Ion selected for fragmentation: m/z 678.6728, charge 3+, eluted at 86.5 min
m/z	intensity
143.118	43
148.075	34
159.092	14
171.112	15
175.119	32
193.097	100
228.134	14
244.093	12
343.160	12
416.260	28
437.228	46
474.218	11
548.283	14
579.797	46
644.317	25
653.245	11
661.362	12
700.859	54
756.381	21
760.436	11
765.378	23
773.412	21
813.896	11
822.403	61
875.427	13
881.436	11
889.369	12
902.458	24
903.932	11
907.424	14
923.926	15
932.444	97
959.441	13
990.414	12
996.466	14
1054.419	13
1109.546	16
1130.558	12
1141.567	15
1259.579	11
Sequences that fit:
- GIGYNELEGLDEGRDQIR [0.90]
Modified residues: none; Theoretical neutral mass: 2032.9814 Da; Error: +7.5 ppm; Bonds covered: 10 of 17; Source protein: Cytosol aminopeptidase (MEDL_52627, A0A8S3U8W7); Taxon: Mytilus edulis
Fragment ions:
| m/z | ion |
|---|---|
| 143.118 | a2 |
| 171.112 | b2 |
| 175.119 | y1 |
| 228.134 | b3 |
| 244.093 | int(NE) |
| 416.260 | y3 |
| 437.228 | y7^2 |
| 579.797 | y10^2 |
| 644.317 | y11^2 |
| 700.859 | y12^2 |
| 756.381 | y13-H2O^2 |
| 765.378 | y13^2 |
| 813.896 | y14-NH3^2 |
| 822.403 | y14^2 |
| 903.932 | y15^2 |
| 923.926 | y16-NH3^2 |
| 932.444 | y16^2 |
| 1141.567 | y10-NH3 |

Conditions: Material from Mytilus edulis was analysed. Experimental condition: material: digestive gland mitochondria; extract: phosphoprotein enrichment; treatment: normoxic control. Proteins were cut into peptides with trypsin. Note that the instrument was Q Exactive.